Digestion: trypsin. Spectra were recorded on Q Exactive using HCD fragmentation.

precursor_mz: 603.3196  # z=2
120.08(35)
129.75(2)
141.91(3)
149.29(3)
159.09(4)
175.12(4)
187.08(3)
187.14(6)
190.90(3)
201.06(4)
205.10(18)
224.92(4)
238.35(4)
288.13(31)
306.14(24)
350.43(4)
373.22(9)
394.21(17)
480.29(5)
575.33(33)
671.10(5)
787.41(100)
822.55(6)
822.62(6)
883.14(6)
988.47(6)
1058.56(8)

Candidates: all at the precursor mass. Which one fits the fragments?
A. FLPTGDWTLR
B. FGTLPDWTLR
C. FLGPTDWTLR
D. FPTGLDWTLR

Answer: B
Number of matched b and y ions: 3 for A, 7 for B, 3 for C and 3 for D.

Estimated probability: 0.99
Identified fragments: y1 (175.12) | y4 (575.33) | y6 (787.41) | y6^2 (394.21) | y9 (1058.56) | b2 (205.10) | b3 (306.14) | b2-18 (187.08) | b3-18 (288.13) | imm(F) (120.08) | imm(W) (159.09)